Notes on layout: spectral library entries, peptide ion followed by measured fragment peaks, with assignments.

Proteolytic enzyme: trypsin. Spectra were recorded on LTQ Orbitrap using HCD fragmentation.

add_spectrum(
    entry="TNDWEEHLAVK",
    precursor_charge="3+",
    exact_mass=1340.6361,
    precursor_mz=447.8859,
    mz=[120.081, 129.066, 129.102, 130.065, 130.086, 136.076, 147.113, 149.024, 157.133, 159.092, 171.076, 171.150, 173.129, 175.119, 185.129, 201.124, 216.098, 221.128, 228.134, 229.117, 246.182, 248.163, 274.119, 277.165, 317.219, 333.707, 362.028, 383.214, 404.223, 410.180, 484.324, 553.320, 612.388, 666.408, 671.350, 696.407, 711.452, 747.423, 781.431, 825.447],
    int=[10000, 1337, 6738, 1249, 2708, 2404, 4092, 1758, 4153, 1543, 835, 872, 2484, 2163, 3855, 2822, 1026, 2328, 1865, 2129, 875, 903, 1426, 938, 979, 1547, 1464, 1142, 1313, 1097, 6357, 4033, 2925, 1542, 3279, 1111, 4082, 1825, 2859, 1726],
    assignment=["", "", "y1-H2O", "", "y1-NH3", "", "y1", "", "", "immonium W", "", "", "", "", "", "", "b2", "", "", "", "y2", "", "", "", "y3", "", "", "", "y7-H2O^2", "", "", "", "", "", "", "y6", "", "", "", "y7"]
)
Estimated confidence: 99%